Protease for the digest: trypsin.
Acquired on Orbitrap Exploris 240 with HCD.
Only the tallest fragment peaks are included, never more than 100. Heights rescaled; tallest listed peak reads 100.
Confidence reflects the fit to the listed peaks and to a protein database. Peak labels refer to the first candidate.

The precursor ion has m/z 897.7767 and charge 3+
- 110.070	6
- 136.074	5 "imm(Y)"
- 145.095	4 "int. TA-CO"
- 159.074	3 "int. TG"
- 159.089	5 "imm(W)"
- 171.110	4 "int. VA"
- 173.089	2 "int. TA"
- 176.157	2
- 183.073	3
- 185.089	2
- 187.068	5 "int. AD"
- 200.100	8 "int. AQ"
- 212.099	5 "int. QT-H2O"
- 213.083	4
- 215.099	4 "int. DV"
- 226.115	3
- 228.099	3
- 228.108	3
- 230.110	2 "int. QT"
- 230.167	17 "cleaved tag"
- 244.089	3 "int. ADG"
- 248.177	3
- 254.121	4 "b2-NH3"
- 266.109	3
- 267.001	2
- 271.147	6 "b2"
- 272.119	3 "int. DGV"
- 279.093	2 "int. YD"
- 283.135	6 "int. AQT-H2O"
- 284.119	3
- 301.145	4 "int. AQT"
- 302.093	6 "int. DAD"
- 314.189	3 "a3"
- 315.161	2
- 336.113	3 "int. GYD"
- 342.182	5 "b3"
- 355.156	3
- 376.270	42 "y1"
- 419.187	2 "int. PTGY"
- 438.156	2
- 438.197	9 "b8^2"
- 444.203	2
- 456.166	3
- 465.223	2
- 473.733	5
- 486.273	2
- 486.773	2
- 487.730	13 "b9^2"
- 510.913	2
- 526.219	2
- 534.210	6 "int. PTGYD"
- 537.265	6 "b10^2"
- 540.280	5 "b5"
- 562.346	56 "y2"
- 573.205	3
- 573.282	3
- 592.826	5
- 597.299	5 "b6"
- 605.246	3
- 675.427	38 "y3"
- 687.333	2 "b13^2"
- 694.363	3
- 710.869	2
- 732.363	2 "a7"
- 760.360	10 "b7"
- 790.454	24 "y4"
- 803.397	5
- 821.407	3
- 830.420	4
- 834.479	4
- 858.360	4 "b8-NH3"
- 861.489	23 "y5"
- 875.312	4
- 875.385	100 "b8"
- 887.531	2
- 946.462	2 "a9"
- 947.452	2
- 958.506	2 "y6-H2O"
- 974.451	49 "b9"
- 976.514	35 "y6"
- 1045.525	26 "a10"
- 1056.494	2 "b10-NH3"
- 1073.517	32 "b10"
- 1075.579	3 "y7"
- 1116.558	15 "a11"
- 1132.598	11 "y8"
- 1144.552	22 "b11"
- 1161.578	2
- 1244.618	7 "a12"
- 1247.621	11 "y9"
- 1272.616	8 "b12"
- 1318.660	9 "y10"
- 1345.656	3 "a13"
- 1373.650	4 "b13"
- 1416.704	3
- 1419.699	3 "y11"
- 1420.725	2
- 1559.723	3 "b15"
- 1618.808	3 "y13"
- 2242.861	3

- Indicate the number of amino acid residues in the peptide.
  23 amino acid residues.

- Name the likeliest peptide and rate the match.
  NRAPTGYDVVAQTADGVDADLWK[TMT6plex] (0.99)

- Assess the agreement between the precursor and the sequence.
  Expected m/z 897.7907; deviation -15.6 ppm.

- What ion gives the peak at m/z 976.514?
  At m/z 976.514: y6, corresponding to the last 6 residues (DADLWK), charge 1+.

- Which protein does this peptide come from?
  Multivesicular body subunit 12B (Mvb12b, Q6KAU4), residues 58 to 80.

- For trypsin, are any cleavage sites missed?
  After R2; 1 in total.